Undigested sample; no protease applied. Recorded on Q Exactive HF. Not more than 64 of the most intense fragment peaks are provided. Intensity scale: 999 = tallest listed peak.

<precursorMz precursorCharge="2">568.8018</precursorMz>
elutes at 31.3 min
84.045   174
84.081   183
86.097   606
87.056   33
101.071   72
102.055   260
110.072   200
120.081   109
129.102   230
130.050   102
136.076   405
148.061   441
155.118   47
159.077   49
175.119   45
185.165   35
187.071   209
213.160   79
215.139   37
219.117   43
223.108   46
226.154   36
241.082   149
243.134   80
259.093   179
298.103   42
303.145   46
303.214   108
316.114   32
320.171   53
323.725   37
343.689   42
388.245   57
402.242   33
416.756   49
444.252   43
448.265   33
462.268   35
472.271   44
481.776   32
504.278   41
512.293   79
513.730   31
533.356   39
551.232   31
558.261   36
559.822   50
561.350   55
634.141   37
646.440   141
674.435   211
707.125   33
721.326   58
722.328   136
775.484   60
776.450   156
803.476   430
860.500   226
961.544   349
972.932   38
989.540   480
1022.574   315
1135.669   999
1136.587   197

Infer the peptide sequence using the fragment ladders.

For the precursor at m/z 568.8018 in charge state 2+, the neutral mass is 1135.589 Da.

Reading the b ions from the N-terminus, with a proton (1.007) as the start:
b2 320.171: +319.164 = a gap that fits R + Y (order open)
b3 448.265: +128.094 = K
b4 561.350: +113.085 = L/I
b5 674.435: +113.085 = L/I
b6 803.476: +129.041 = E
b7 860.500: +57.024 = G
b8 989.540: +129.040 = E
(MH+ - H2O) less the final b ion: 129.05 = E

Combined: [gap 319.164]KLLEGEE. These steps give only the mass of each gap. Each L may be isoleucine.

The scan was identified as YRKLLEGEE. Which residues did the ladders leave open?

319.164: YR, 319.164 by calculation
Its calculated mass is 1135.587 Da, and the precursor gives 1135.589.

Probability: 0.99
Ions assigned: {"84.045": "Imm-E-H2O", "84.081": "Imm-K-NH3", "86.097": "Imm-L/I", "102.055": "Imm-E", "130.050": "y_1-H2O", "136.076": "Imm-Y", "148.061": "y_1", "259.093": "y_2-H2O", "303.145": "b_2-NH3", "316.114": "y_3-H2O", "320.171": "b_2", "402.242": "b_6++", "448.265": "b_3", "533.356": "a_4", "561.350": "b_4", "646.440": "a_5", "674.435": "b_5", "775.484": "a_6", "803.476": "b_6", "860.500": "b_7", "961.544": "a_8", "989.540": "b_8", "1136.587": "precursor"}